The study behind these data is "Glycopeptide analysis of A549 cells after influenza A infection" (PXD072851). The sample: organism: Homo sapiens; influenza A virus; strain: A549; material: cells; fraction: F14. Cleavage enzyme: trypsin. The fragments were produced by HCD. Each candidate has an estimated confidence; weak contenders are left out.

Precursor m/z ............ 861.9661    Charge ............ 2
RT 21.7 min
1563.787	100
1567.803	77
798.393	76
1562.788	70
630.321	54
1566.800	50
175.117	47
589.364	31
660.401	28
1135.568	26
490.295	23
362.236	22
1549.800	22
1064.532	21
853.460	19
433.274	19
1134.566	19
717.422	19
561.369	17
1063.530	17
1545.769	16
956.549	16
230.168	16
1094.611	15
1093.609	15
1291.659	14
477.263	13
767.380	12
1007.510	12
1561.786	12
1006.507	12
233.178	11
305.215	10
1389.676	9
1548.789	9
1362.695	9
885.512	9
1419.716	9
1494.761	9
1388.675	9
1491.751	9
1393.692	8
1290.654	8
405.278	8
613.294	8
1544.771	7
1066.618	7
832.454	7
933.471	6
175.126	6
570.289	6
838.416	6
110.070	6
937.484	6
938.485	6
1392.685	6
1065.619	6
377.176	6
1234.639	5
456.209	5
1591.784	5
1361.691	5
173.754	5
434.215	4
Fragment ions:
| m/z | ion |
|---|---|
| 175.117 | y1 |
| 377.176 | y3 |
| 630.321 | y6 |
| 767.380 | y7 |
| 838.416 | y8 |
| 1006.507 | y10 |
| 1063.530 | y11 |
| 1134.566 | y12 |
| 1290.654 | y14 |
| 1361.691 | y15 |
| 362.236 | b1 |
| 433.274 | b2 |
| 490.295 | b3 |
| 589.364 | b4 |
| 660.401 | b5 |
| 717.422 | b6 |
| 885.512 | b8 |
| 956.549 | b9 |
| 1093.609 | b10 |
| 613.294 | y6-NH3 |
| 405.278 | a2 |
| 561.369 | a4 |
| 1065.619 | a10 |
| 456.209 | internal PGVSD |
| 110.070 | imm(H) |
| 305.215 | tag ion |
| 1007.510 | y10 13C |
| 1064.532 | y11 13C |
| 1066.618 | a10 13C |
| 1094.611 | b10 13C |
| 1135.568 | y12 13C |
Possible identities: {"(tmtpro)-GAGVAGPAAHPGVSDR": 0.99}
Modifications: a TMTpro tag on the N-terminus; Elemental formula: C67[13C]7H120N22[15N]2O23; Matched intensity: 44%; Backbone bonds with an ion: 11 of 15; Protein match: Glucoside xylosyltransferase 1 (GXYLT1, Q4G148); Taxon: Homo sapiens; Neutral mass: 1721.918 Da